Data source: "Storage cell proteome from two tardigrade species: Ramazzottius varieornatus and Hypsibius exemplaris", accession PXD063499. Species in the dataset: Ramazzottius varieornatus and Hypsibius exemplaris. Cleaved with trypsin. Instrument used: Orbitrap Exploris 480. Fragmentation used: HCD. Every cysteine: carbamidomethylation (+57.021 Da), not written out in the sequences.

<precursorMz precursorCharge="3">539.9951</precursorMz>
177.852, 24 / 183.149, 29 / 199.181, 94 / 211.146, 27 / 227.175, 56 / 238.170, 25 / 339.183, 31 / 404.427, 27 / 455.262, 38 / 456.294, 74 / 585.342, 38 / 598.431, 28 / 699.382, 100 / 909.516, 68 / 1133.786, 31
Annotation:
699.382: y6
199.181: a2
456.294: y4
909.516: y8
227.175: b2
455.262: y8^2
585.342: y5
183.149: int(PL-28)
211.146: int(PL)
ID: LILIAGQPLNEPIAR (confidence 90%)
Modified residues: none
Molecular formula: C74H128N20O20
Matched intensity: 76%
Backbone bonds with an ion: 5 of 14
Protein: Pirin (RvY_02406-1, A0A1D1UQH4)
Observed mass: 1616.963 Da